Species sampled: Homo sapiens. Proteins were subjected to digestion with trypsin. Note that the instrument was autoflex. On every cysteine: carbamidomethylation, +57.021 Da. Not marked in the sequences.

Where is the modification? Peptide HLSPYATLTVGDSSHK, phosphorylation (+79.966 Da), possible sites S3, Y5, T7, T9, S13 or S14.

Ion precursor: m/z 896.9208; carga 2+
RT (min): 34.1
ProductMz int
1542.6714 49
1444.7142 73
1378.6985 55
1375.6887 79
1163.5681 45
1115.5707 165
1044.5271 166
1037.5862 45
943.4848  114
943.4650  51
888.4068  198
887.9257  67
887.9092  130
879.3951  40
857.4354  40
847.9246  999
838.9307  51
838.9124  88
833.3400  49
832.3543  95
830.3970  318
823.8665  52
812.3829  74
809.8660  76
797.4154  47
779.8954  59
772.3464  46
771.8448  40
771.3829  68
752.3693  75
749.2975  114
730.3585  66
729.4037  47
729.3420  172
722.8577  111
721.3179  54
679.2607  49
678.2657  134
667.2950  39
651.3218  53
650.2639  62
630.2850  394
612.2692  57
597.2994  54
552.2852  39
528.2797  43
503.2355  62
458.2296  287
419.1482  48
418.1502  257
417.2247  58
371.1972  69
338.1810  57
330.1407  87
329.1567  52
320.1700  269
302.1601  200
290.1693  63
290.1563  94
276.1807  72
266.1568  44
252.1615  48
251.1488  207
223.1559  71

The site is S3, and the peptide is written HLS(+79.97)PYATLTVGDSSHK. Evidence: b3 at 418.1502 and y13 at 1375.6887. Fits S3. Does not fit Y5. There is a fit between b3 at 418.1502, y10 at 1044.5271 and y11 at 1115.5707 and S3, and none between b3 at 418.1502, y10 at 1044.5271 and y11 at 1115.5707 and T7. The site that agrees with b3 at 418.1502, y8 at 830.3970 and y10 at 1044.5271 is S3 and not T9.

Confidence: 99%
Marked peaks:
mz,ion
371.1972,y3
458.2296,y4
630.2850,y6
729.3420,y7
830.3970,y8
943.4848,y9
1044.5271,y10
1115.5707,y11
1375.6887,y13
1542.6714,y14
771.8448,y14^2
251.1488,b2
418.1502,b3
678.2657,b5
749.2975,b6
1163.5681,b10
823.8665,b15^2
612.2692,y6-H2O
812.3829,y8-H2O
1444.7142,y14-H3PO4
722.8577,y14-H3PO4^2
320.1700,b3-H3PO4
417.2247,b4-H3PO4
651.3218,b6-H3PO4
752.3693,b7-H3PO4
832.3543,b7-H2O
223.1559,a2
847.9246,prec-H3PO4^2
887.9092,prec-H2O^2
888.4068,prec-NH3^2
772.3464,y14^2 isotope